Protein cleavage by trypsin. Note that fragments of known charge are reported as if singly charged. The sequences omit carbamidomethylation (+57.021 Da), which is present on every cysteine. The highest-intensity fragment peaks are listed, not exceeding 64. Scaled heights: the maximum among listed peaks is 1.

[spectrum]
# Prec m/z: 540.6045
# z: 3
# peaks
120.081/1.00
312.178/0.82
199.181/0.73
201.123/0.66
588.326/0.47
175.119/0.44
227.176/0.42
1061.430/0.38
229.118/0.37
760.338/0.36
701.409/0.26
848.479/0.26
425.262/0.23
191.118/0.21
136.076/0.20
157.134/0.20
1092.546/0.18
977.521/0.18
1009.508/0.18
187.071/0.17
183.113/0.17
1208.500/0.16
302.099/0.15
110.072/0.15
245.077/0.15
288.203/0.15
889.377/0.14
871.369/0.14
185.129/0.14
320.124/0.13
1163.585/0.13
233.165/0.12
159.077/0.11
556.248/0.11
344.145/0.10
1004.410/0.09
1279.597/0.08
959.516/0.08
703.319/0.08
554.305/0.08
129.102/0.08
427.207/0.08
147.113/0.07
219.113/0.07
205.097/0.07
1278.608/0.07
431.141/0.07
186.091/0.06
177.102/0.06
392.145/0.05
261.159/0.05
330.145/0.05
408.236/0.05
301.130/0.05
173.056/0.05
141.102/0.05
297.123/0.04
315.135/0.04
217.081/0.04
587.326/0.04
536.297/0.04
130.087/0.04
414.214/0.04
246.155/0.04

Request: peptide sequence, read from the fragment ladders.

The precursor ion at m/z 540.6045 carries charge 3+, so its neutral mass is 1618.792 Da.

y ladder from the C-terminus, baseline water + proton = 19.018:
y1 175.119: +156.101 = R
y2 288.203: +113.084 = L/I
y3 425.262: +137.059 = H
y4 588.326: +163.064 = Y
y5 701.409: +113.083 = L/I
y6 848.479: +147.070 = F
y7 977.521: +129.042 = E
y8 1092.546: +115.025 = D
y9 1163.585: +71.039 = A
y10 1278.608: +115.023 = D
Last y ion to whole peptide (MH+): 341.19 = a stretch of undetermined residues

Sequence with mass gaps: [341.19 Da]DADEFLYHLR. Leu and Ile weigh the same, so both are written L.

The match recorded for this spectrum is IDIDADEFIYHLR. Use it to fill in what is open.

Gap 341.19 -> IDI (341.195)
Its calculated mass is 1618.799 Da, and the precursor gives 1618.792.

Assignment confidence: almost certain, 99%
Annotated peaks: [(110.07, "imm. H"), (120.08, "imm. F"), (136.08, "imm. Y"), (159.08, "internal DA-CO"), (175.12, "y1"), (187.07, "internal DA"), (201.12, "a2"), (217.08, "internal DE-CO"), (229.12, "b2"), (233.17, "internal FI-CO"), (245.08, "internal DE"), (261.16, "internal FI"), (288.20, "y2"), (301.13, "internal YH"), (302.10, "internal DAD"), (344.15, "internal DID"), (392.15, "internal DEF"), (408.24, "y3-NH3"), (414.21, "internal IYH"), (425.26, "y3"), (431.14, "internal DADE"), (588.33, "y4"), (701.41, "y5"), (848.48, "y6"), (959.52, "y7-H2O"), (977.52, "y7"), (1092.55, "y8"), (1163.59, "y9"), (1278.61, "y10")]